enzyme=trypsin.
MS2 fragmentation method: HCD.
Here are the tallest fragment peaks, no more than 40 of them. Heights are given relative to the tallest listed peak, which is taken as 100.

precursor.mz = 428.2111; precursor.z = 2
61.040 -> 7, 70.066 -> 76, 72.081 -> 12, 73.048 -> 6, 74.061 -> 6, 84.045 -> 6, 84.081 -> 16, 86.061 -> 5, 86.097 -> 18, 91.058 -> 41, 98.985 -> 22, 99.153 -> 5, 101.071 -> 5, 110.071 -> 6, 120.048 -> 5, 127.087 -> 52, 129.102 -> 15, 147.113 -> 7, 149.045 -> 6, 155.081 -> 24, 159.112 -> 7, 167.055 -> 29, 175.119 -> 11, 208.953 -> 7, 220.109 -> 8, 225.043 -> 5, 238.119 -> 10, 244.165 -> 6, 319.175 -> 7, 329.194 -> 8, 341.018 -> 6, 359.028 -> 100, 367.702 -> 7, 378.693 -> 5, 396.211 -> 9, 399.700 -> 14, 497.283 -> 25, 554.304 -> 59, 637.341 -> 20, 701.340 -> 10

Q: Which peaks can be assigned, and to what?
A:
ion	m/z
P immonium	70.066
a2	127.087
b2	155.081
y1	175.119
b3-CH4SO	238.119
y3	329.194
y8-CH4SO^2	367.702
precursor-CH4SO^2	396.211
y8^2	399.700
y5	497.283
y6	554.304
y7-CH4SO	637.341
y7	701.340

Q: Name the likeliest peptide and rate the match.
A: GPM[+15.9949]GPAGPR
Posterior probability: 0.99
Runners-up: none in contention